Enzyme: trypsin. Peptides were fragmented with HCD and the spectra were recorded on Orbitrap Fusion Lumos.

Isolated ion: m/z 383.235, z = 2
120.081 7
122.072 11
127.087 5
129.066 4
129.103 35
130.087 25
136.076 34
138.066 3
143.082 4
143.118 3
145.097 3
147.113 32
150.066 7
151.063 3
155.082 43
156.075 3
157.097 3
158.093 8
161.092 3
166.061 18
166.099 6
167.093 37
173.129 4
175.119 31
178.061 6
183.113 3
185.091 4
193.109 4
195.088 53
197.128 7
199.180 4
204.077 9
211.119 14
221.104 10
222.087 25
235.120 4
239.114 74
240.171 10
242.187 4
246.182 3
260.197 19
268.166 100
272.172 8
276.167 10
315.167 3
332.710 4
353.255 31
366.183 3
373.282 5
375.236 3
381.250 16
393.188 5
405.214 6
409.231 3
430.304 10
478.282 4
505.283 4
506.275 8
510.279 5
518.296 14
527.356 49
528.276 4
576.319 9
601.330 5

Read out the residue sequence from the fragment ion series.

The precursor appears at m/z 383.235 with charge 2+; its neutral mass is 764.455 Da.

Series: y; read from: C-terminus; start: water plus a proton (19.018):
y1 147.113: +128.095 = K
y2 260.197: +113.084 = L/I
y3 373.282: +113.085 = L/I
y4 430.304: +57.022 = G
y5 527.356: +97.052 = P
Delta (MH+ - last y): 238.11 = possibly H + T (order not shown)

b ions read from the N-terminal end; the starting point is a proton (1.007):
b2 239.114: +238.107 = possibly H + T (order not shown)
b4 393.188: +154.074 = possibly G + P (order not shown)
b5 506.275: +113.087 = L/I
Delta (MH+ - H2O - last b): 241.18 = possibly K + L/I (order not shown)

Putting the steps together: <238.107>PGLLK. This is not a full sequence. L stands for leucine or isoleucine, which have the same mass.

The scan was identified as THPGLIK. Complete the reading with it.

238.107: TH, 238.107 by calculation
Calculated mass 764.454 Da; observed 764.455 Da.

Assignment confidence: very high, 99%
Annotated peaks: y1-H2O = 129.103, y1-NH3 = 130.087, y1 = 147.113, a2 = 211.119, b2-H2O = 221.104, b2 = 239.114, y2-H2O = 242.187, y2 = 260.197, int(PGL) = 268.166, y6^2 = 332.710, y3 = 373.282, int(PGLI) = 381.250, b4 = 393.188, y4 = 430.304, b5 = 506.275, y5 = 527.356